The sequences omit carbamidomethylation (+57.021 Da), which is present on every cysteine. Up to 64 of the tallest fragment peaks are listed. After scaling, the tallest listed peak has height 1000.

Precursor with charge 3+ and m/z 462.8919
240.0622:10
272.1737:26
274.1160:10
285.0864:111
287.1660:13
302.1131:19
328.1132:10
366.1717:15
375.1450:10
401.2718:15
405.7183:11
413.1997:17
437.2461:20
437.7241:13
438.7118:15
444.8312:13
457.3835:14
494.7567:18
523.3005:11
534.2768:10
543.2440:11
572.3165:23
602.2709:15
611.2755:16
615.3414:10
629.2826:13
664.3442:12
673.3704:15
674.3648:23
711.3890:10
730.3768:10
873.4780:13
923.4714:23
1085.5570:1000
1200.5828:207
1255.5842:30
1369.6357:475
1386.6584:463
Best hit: WDPDK(lac)TGDKPR
P(correct): 0.90
Other contenders: n/a
Modified residues: lactylation on K5 | Chemical formula: C60H91N17O21 | Explained intensity: 67% | Backbone bonds with an ion: 7 of 10 | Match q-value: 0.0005 | Protein: Succinate dehydrogenase [ubiquinone] iron-sulfur subunit, mitochondrial (Sdhb, Q9CQA3) | Position in protein: 49-59 | Residues whose order the peaks leave open: G7-K9, P10-R11
Ion assignments: y9 1085.5570, precursor 1386.6584, y10 1200.5828, y2 272.1737, y5 572.3165, y7++ 437.2461, b2 302.1131, y8++ 494.7567, y6 673.3704, y7 873.4780, int. DPD 328.1132, y9-H2O++ 534.2768, a2 274.1160

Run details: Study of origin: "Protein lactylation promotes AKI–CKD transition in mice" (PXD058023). Sample: Mus musculus. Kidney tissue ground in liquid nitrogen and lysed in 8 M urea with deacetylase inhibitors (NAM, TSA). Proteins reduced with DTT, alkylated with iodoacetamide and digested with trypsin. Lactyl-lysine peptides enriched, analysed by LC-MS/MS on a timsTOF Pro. Experimental condition: material: kidney. The enzyme used for digestion was trypsin. The mass spectrometer was timsTOF Pro. Processing: isotope clusters collapsed and converted to charge 1; other peaks left as measured.